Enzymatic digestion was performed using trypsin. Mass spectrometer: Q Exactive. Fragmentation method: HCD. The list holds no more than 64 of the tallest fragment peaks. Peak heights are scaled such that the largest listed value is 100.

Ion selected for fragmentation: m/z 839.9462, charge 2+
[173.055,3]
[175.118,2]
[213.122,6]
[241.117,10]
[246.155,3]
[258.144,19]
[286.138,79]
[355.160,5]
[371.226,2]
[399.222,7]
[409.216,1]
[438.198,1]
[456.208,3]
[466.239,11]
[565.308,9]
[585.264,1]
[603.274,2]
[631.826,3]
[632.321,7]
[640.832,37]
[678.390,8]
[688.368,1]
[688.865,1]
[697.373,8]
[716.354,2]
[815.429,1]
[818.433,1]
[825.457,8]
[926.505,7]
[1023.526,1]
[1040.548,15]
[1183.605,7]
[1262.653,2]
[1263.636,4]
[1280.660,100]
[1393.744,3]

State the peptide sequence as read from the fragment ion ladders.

The precursor has m/z 839.9462 and charge 2+, which gives a neutral mass of 1677.878 Da.

y ions read from the C-terminal end; the starting point is water plus a proton (19.018):
y1 175.118: +156.100 = R
y2 246.155: +71.037 = A
y3 409.216: +163.061 = Y
y4 466.239: +57.023 = G
y5 565.308: +99.069 = V
y6 678.390: +113.082 = L/I
y7 825.457: +147.067 = F
y8 926.505: +101.048 = T
y9 1040.548: +114.043 = N
y10 1183.605: +143.057 = E(+14.02)
y11 1280.660: +97.055 = P
y12 1393.744: +113.084 = L/I
From the end of the y ladder to the whole peptide (MH+): 285.14 = a gap (could be E + R, or V + W, in either order)

The b-ion series, read from the N-terminus, with a start of 1.007 (one proton):
b2 173.055: +172.048 = a gap (could be D + G, in either order)
b3 286.138: +113.083 = L/I
b4 399.222: +113.084 = L/I

Reading, N- to C-terminus: [172.048]LLPE[Methyl]NTFLVGYAR (unresolved stretches are given as masses). L stands for leucine or isoleucine, which have the same mass.

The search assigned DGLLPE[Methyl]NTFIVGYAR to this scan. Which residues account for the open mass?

172.048 = DG (calculated 172.048)
Whole peptide: calculated 1677.873 Da, measured 1677.878.

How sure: 0.90
Annotation:
m/z 175.118: y1
m/z 246.155: y2
m/z 409.216: y3
m/z 466.239: y4
m/z 565.308: y5
m/z 678.390: y6
m/z 825.457: y7
m/z 926.505: y8
m/z 1040.548: y9
m/z 1183.605: y10
m/z 1280.660: y11
m/z 640.832: y11²⁺
m/z 1393.744: y12
m/z 697.373: y12²⁺
m/z 173.055: b2
m/z 286.138: b3
m/z 399.222: b4
m/z 1023.526: y9-NH3
m/z 1262.653: y11-H2O
m/z 1263.636: y11-NH3
m/z 631.826: y11-H2O²⁺
m/z 632.321: y11-NH3²⁺
m/z 688.368: y12-H2O²⁺
m/z 688.865: y12-NH3²⁺
m/z 258.144: a3
m/z 371.226: a4
m/z 213.122: int. PE[Methyl]-CO
m/z 241.117: int. PE[Methyl]
m/z 355.160: int. PE[Methyl]N
m/z 456.208: int. PE[Methyl]NT
m/z 603.274: int. PE[Methyl]NTF
m/z 716.354: int. PE[Methyl]NTFI